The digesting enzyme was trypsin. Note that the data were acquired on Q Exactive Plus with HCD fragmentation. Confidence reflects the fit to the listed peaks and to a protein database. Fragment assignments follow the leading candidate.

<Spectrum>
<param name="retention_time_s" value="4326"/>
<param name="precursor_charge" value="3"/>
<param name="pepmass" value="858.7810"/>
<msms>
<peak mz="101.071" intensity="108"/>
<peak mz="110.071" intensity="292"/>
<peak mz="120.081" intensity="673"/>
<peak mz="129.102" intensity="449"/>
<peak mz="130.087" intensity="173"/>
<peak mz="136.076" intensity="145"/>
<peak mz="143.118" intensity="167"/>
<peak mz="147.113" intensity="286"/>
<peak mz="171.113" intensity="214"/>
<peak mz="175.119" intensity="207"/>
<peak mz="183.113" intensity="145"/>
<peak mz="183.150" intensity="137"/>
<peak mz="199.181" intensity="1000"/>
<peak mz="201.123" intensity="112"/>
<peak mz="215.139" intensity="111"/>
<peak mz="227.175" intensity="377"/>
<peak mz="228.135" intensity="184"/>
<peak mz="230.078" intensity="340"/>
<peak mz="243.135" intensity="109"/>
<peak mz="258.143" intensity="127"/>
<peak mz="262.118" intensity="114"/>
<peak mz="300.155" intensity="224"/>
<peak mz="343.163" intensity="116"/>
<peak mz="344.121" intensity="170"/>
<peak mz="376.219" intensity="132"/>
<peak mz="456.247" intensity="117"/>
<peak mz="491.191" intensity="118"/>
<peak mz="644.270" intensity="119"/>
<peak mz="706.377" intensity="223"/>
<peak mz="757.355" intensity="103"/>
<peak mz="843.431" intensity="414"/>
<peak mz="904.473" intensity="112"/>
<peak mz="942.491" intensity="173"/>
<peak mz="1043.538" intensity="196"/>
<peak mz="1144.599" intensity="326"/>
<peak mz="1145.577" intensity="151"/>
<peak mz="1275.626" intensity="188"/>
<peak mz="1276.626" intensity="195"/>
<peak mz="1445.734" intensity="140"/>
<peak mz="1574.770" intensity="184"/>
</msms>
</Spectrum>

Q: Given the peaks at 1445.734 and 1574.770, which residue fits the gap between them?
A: Gap 129.036: glutamate (E), residue mass 129.043.

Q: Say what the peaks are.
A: 101.071 -> Q immonium, 110.071 -> H immonium, 120.081 -> F immonium, 129.102 -> y1-H2O+, 130.087 -> y1-NH3+, 143.118 -> internal GI-CO, 147.113 -> y1+, 171.113 -> internal GI, 183.113 -> internal TV-H2O, 199.181 -> a2+, 201.123 -> internal TV, 215.139 -> internal LE-CO, 227.175 -> b2+, 228.135 -> internal LN, 230.078 -> internal ND, 243.135 -> internal LE, 258.143 -> y2-NH3+, 262.118 -> internal NF, 300.155 -> internal LEG, 343.163 -> internal LND, 344.121 -> internal NDN, 376.219 -> y3+, 456.247 -> b4+, 491.191 -> internal NDNF, 706.377 -> y7+, 757.355 -> b7-NH3+, 843.431 -> y8+, 942.491 -> y9+, 1043.538 -> y10+, 1144.599 -> y11+, 1275.626 -> y12+, 1276.626 -> y12+ M+1, 1445.734 -> y14+, 1574.770 -> y15+

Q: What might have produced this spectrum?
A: ILNDNFGILEGLMTTVHSATATQK
Confidence: 99%
Next best: -